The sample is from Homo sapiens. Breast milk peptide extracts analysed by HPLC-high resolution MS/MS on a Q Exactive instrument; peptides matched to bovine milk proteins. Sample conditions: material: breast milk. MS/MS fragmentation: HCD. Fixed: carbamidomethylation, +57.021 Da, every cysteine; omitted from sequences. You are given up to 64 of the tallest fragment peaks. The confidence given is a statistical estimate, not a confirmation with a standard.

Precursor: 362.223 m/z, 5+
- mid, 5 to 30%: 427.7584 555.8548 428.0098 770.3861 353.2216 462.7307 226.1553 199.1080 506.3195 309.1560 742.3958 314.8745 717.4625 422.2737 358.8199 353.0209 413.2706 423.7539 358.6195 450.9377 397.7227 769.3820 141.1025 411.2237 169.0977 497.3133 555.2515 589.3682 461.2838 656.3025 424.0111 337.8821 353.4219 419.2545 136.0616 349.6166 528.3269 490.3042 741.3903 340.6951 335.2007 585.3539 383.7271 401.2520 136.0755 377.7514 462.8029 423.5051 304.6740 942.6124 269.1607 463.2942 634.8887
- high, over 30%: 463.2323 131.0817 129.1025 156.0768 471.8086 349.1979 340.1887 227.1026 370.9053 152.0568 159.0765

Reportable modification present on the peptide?
No modification to report.

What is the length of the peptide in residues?
It contains 18 residues.

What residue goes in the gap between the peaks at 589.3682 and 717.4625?
The difference is 128.0943, which corresponds to lysine (K), residue mass 128.0950.

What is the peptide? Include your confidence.
- PELAKSAPAPKKGSKKAV	0.99

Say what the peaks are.
589.37: y6
717.46: y7
942.61: y9
471.81: y9++
314.87: y9+++
555.85: y11++
370.91: y11+++
634.89: y13++
227.10: b2
340.19: b3
411.22: b4
349.20: b7++
397.72: b8++
462.80: y9-H2O++
463.29: y9-NH3++
304.67: b6-H2O++
199.11: a2
358.62: parent-H2O^5
358.82: parent-NH3^5
401.25: int(KKGS)